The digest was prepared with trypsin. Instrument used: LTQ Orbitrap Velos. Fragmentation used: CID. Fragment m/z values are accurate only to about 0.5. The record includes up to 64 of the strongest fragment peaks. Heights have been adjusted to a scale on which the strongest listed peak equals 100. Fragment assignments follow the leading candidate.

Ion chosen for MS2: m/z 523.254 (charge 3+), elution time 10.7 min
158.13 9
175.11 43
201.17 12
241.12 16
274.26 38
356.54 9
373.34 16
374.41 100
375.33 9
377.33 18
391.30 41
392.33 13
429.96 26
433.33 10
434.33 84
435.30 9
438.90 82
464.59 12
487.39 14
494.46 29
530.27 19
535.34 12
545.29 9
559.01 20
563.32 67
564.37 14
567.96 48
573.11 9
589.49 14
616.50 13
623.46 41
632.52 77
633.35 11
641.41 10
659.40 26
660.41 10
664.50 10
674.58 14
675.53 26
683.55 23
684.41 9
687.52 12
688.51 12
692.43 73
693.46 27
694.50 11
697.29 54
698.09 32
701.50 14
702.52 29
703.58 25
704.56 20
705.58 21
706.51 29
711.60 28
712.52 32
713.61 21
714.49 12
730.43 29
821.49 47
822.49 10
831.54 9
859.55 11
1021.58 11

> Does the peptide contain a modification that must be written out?
Yes: an iTRAQ 8-plex tag on the N-terminus.

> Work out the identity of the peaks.
mz,ion
158.13,y1-NH3
175.11,y1
274.26,y4 2+
374.41,y6 2+
391.30,y3
392.33,y3 isotope
434.33,b1
435.30,b1 isotope
438.90,y7 2+
535.34,a2
563.32,b2
564.37,b2 isotope
567.96,y9 2+
589.49,b7 2+
659.40,y5-NH3
660.41,y5-NH3 isotope
664.50,a3
688.51,b9-H2O 2+
692.43,b3
693.46,b3 isotope
697.29,b9 2+
730.43,y6-NH3
821.49,b4
822.49,b4 isotope
1021.58,b6

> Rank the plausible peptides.
[+304.2054]-EEEEAERSER 0.99

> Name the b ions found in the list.
b1, b2, b3, b4, b6, b7 and b9.

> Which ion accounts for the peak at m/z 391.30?
Ion y3 is the peak at m/z 391.30: the last 3 residues (SER), charge 1+.